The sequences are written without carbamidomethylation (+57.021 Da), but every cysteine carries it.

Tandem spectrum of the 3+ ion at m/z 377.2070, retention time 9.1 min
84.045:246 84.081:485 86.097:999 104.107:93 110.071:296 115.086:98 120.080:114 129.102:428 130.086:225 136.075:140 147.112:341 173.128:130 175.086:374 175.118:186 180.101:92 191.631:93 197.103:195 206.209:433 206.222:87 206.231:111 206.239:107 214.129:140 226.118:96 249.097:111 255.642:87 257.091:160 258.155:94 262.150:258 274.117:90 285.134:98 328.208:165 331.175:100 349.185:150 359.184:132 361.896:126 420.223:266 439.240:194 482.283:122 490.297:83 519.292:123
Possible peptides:
#1 GRPQATVAW[Oxidation]K - 0.90
Modifications: oxidation on W9; Chemical formula: C50H80N16O14; Error: -4.3 ppm; Share of listed intensity explained: 38%; Bonds covered: 7 of 9; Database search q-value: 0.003; From protein: Titin (Ttn, A2ASS6); Organism: Mus musculus; Measured neutral mass: 1128.599 Da; Order not fixed by the main ion series: G1-R2, P3-Q4
Fragment assignments: y(1)+ = 147.112, y(2)+ = 349.185, y(3)+ = 420.223, y(4)+ = 519.292, b(2)+ = 214.129, b(4)+ = 439.240, b(5)++ = 255.642, y(1)-H2O+ = 129.102, y(1)-NH3+ = 130.086, y(2)-H2O+ = 331.175, b(2)-NH3+ = 197.103, Imm-Q-NH3 = 84.045, Imm-K-NH3 = 84.081

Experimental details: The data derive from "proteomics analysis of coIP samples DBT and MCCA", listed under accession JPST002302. Sample origin: Mus musculus. Recorded for this sample: treatment: anti-MCCA antibody pull-down. Peptides were generated by digestion with trypsin. Instrument and fragmentation method: Q Exactive, HCD.